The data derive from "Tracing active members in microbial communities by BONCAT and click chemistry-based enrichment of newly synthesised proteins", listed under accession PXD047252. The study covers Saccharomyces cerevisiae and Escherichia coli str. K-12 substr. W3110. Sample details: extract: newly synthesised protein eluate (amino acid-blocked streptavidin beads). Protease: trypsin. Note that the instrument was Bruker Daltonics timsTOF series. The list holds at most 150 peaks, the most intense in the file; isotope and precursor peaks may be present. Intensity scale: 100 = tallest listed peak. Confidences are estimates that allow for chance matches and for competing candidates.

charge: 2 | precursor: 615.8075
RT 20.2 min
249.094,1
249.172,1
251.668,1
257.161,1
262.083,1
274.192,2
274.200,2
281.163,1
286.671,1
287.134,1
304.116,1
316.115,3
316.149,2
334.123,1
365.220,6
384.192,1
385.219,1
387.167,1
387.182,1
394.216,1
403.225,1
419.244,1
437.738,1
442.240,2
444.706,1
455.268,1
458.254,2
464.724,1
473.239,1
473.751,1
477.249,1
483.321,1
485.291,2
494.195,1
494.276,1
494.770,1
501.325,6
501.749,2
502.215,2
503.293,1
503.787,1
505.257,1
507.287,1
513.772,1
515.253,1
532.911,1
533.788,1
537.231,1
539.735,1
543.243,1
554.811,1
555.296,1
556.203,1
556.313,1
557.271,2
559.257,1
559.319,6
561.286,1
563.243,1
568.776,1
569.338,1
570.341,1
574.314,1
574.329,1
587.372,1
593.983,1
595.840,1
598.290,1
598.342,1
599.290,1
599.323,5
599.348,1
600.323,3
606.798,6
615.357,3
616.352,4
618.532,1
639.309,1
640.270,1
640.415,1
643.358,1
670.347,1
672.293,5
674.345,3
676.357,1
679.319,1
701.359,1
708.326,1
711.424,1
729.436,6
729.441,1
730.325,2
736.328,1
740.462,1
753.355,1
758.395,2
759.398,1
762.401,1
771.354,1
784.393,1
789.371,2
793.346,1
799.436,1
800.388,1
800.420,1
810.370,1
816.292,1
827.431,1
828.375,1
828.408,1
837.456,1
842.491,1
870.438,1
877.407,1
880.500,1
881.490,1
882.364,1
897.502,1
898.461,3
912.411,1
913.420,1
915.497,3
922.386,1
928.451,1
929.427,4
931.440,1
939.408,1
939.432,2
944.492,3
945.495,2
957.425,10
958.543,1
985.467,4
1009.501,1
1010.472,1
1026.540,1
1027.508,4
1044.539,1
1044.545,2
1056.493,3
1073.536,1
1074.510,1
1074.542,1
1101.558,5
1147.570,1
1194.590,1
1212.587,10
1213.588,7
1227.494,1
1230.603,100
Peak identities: 1230.603 (prec) | 957.425 (b9) | 606.798 (prec-H2O^2) | 559.319 (y5) | 1101.558 (y10) | 672.293 (b6) | 985.467 (y9-NH3) | 929.427 (a9) | 1056.493 (b10) | 674.345 (y6) | 557.271 (b5) | 789.371 (y7) | 501.749 (y9^2) | 442.240 (b4) | 828.375 (b8) | 800.388 (a8) | 403.225 (y3) | 257.161 (y2-NH3) | 464.724 (y8-NH3^2) | 939.408 (b9-H2O) | 385.219 (y3-H2O) | 771.354 (y7-H2O) | 473.239 (y8^2) | 810.370 (b8-H2O) | 928.451 (y8-NH3)
First choice: EVGRDDGVEVR
Conf.: 99%
Runners-up: none close
Modified residues: none | Formula: C49H83N17O20 | Calculated mass: 1229.6000 Da | Share of listed intensity explained: 52% | Measured neutral mass: 1229.600 Da